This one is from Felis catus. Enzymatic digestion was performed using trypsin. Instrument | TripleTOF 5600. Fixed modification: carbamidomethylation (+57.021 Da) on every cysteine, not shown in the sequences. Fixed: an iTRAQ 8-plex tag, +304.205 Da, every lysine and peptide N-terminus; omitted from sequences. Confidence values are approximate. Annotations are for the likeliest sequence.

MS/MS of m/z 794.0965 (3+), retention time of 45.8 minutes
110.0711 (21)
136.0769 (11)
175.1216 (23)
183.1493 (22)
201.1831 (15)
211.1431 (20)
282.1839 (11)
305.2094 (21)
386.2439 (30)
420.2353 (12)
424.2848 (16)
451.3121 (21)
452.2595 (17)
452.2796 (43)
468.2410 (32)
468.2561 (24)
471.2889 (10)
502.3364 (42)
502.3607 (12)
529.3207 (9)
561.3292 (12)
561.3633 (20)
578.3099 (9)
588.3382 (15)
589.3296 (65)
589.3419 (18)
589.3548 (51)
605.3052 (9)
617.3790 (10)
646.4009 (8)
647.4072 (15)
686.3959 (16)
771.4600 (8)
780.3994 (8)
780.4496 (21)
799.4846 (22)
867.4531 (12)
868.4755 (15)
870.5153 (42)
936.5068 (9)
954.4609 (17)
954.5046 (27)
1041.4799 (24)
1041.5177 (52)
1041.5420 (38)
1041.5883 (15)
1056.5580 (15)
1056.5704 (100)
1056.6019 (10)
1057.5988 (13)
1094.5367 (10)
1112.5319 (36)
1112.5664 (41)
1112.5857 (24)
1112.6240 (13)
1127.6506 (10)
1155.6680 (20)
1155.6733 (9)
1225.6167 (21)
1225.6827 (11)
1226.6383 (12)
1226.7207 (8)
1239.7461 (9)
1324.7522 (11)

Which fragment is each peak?
175.1216 -> y1+ +R; 502.3364 -> y4+ +LTI; 867.4531 -> y7+ +SYD; 954.5046 -> y8+ +S; 1041.5177 -> y9+ +S; 1112.5664 -> y10+ +A; 452.2796 -> b1+ +F; 589.3419 -> b2+ +H; 686.3959 -> b3+ +P; 799.4846 -> b4+ +L; 870.5153 -> b5+ +A; 1056.5704 -> b7+ +AD; 1155.6680 -> b8+ +V; 1094.5367 -> y10-H2O+; 424.2848 -> a1+; 1127.6506 -> a8+; 282.1839 -> int. PLA; 110.0711 -> immonium H; 136.0769 -> immonium Y

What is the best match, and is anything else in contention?
FHPLAADVLASSSYDLTIR (confidence 0.99)

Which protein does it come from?
Coronin (LOC101093982, A0ABI7WHQ9), residues 600 to 618.

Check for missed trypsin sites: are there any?
Missed cleavages: none.

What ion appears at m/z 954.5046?
The peak at m/z 954.5046 is assigned to y8+, which represents the last 8 residues (SSYDLTIR), charge 1+.